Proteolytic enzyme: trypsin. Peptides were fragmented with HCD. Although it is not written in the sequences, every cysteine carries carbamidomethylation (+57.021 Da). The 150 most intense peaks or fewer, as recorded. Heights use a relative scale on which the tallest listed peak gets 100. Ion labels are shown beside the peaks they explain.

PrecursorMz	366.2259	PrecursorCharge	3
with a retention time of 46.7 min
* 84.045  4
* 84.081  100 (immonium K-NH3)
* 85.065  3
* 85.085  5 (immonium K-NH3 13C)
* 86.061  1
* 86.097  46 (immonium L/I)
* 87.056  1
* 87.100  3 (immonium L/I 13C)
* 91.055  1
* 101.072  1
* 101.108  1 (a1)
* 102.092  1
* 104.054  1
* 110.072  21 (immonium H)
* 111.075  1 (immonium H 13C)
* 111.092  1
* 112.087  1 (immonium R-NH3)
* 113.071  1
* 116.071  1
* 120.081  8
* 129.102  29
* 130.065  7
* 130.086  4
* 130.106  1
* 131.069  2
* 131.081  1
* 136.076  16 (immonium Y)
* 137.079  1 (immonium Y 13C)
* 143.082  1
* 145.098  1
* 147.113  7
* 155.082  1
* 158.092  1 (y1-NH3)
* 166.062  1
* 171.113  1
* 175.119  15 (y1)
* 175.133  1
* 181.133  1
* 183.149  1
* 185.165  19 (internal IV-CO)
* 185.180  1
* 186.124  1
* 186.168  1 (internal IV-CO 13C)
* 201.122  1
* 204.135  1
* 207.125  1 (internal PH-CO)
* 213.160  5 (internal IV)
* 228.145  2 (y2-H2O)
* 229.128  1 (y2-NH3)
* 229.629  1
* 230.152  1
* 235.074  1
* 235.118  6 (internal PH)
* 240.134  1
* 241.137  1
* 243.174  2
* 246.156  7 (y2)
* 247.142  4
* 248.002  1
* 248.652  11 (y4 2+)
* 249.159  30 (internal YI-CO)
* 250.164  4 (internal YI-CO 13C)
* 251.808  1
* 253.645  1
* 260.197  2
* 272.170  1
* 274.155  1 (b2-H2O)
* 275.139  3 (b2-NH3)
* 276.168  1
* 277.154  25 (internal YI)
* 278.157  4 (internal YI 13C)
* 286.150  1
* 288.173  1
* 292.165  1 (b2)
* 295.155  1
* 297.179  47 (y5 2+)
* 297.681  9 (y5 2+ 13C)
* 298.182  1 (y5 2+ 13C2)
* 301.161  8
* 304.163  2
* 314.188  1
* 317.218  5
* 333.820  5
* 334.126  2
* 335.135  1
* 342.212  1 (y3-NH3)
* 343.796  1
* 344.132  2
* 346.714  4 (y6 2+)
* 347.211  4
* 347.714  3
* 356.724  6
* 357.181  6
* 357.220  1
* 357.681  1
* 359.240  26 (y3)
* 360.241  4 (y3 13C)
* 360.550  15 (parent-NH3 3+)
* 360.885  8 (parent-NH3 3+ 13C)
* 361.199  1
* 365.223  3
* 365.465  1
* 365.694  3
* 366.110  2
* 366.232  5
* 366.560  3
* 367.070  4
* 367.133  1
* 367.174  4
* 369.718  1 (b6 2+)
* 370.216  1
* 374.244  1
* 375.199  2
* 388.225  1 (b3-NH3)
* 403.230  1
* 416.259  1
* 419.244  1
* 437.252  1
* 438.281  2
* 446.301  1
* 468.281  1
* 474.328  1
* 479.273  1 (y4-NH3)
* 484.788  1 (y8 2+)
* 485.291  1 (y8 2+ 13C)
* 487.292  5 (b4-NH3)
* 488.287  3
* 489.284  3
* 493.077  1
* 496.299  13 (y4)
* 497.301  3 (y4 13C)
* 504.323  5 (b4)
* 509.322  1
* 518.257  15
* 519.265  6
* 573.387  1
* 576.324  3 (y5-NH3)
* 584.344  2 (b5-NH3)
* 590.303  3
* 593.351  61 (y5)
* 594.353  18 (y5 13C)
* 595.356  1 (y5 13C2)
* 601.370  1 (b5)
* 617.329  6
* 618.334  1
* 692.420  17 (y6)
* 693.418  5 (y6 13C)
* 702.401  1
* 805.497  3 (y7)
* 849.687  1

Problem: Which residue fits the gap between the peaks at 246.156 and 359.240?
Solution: The observed gap, 113.084, agrees with the residue mass of leucine or isoleucine (L/I), 113.084.

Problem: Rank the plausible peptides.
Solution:
* KYIVPHLAR	0.99

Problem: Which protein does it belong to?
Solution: BTB/POZ domain-containing protein 3 (BTBD3, Q9Y2F9), residues 202 to 210.

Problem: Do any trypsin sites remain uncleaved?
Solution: The chain stayed uncut after K1, which makes 1.

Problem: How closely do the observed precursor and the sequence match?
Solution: The theoretical value, m/z 366.2257, yields a relative error of +0.5 ppm.

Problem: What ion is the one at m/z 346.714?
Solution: Ion y6 2+ is the peak at m/z 346.714: the last 6 residues (VPHLAR), charge 2+.